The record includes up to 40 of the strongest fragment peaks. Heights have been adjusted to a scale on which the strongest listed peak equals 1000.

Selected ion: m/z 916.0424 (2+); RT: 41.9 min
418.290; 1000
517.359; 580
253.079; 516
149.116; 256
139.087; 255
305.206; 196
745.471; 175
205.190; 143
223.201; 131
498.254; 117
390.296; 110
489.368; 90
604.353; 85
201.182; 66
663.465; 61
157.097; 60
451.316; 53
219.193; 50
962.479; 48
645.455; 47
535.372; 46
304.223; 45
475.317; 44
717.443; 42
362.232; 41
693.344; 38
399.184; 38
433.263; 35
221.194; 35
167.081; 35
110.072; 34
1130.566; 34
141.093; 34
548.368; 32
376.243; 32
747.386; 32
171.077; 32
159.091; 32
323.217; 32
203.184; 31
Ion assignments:
y1	451.316
b1	362.232
b2	475.317
Assignment: (itraq8)-GIVYDTGGLSIK(itraq8)
Posterior probability: 60%
Other contenders: none

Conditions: The analysed material came from Penaeus vannamei. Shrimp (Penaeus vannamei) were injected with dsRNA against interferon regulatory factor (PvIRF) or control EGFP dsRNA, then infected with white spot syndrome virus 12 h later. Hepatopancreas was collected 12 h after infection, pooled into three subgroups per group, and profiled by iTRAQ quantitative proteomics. Sample conditions: material: hepatopancreas; treatment: white spot syndrome virus infection; time: 12 h post infection. For digestion, trypsin was used. MS instrument: Q Exactive HF.